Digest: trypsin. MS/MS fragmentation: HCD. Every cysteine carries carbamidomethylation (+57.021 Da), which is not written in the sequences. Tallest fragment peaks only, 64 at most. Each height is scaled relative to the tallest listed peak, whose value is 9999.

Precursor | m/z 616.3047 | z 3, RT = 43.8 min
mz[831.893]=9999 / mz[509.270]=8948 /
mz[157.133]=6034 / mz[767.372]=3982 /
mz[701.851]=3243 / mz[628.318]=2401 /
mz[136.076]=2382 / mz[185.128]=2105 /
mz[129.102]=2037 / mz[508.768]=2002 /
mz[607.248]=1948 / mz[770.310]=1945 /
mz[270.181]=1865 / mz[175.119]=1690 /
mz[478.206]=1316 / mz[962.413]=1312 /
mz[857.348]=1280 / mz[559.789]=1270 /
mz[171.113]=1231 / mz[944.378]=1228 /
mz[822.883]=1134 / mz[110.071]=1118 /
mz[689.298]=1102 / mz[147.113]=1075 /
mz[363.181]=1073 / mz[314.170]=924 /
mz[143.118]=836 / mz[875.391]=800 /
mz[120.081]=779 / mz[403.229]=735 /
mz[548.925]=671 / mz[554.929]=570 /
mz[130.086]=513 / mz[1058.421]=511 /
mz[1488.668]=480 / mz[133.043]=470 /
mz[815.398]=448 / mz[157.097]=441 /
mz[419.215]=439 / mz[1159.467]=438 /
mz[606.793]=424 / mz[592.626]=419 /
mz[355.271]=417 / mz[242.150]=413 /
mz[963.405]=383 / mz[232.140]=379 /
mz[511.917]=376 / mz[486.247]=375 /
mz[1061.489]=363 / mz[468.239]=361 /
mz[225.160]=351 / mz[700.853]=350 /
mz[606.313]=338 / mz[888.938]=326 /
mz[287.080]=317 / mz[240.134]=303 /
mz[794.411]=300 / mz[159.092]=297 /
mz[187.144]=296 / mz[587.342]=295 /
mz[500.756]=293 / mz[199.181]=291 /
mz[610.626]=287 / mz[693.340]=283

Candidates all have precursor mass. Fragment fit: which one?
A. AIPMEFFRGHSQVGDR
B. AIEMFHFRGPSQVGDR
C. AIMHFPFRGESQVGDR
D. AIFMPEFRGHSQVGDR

Candidate B.

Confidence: 99%
Annotated peaks: [(110.071, "imm(H)"), (120.081, "imm(F)"), (157.133, "a(2)+"), (175.119, "y(1)+"), (185.128, "b(2)+"), (314.170, "b(3)+"), (511.917, "y(13)+++"), (554.929, "y(14)+++"), (559.789, "y(10)++"), (592.626, "y(15)+++"), (610.626, "precursor-NH3+++"), (628.318, "y(11)++"), (693.340, "y(12)-NH3++"), (701.851, "y(12)++"), (767.372, "y(13)++"), (815.398, "y(8)+"), (822.883, "y(14)-H2O++"), (831.893, "y(14)++")]
Probably co-isolated: VGLIGSCTNSSYEDMGR [z=3] - b(2)+ 157.097, y(2)+ 232.140, b(3)+ 270.181, y(3)+ 363.181, y(4)+ 478.206, y(5)+ 607.248, y(6)+ 770.310, y(7)+ 857.348, y(8)+ 944.378, y(9)+ 1058.421, y(10)+ 1159.467